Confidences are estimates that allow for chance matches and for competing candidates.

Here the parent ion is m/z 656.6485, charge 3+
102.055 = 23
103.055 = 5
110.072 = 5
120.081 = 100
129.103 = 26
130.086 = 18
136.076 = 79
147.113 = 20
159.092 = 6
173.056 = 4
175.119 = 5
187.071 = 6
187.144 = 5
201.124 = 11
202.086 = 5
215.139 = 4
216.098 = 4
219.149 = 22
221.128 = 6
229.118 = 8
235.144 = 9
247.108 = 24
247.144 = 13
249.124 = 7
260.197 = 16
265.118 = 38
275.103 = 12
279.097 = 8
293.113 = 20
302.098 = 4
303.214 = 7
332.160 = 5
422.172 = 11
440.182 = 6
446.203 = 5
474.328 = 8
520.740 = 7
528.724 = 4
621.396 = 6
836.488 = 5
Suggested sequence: EYFVEYDGENTFTILK
Confidence: high
Next best: none in contention
Chemical formula: C92H130N18O30; Precursor error: +1.9 ppm; Explained intensity: 85%; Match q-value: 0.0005; Specificity: one end was not made by the enzyme
Identified fragments:
m/z 147.113: y1
m/z 260.197: y2
m/z 187.144: y3++
m/z 474.328: y4
m/z 621.396: y5
m/z 836.488: y7
m/z 293.113: b2
m/z 440.182: b3
m/z 129.103: y1-H2O
m/z 130.086: y1-NH3
m/z 275.103: b2-H2O
m/z 422.172: b3-H2O
m/z 102.055: a1
m/z 265.118: a2
m/z 173.056: int(DG)
m/z 187.071: int(GE)
m/z 201.124: int(VE-CO)
m/z 215.139: int(TI)
m/z 216.098: int(NT)
m/z 219.149: int(FV-CO)
m/z 221.128: int(TF-CO)
m/z 229.118: int(VE)
m/z 247.144: int(FV)
m/z 249.124: int(TF)
m/z 279.097: int(YD)
m/z 302.098: int(DGE)
m/z 120.081: imm. F
m/z 136.076: imm. Y

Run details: The biological source of the sample is Rattus norvegicus. Sample conditions: method: nanoLC-MS/MS, data-dependent acquisition, label-free. Proteolytic enzyme: trypsin.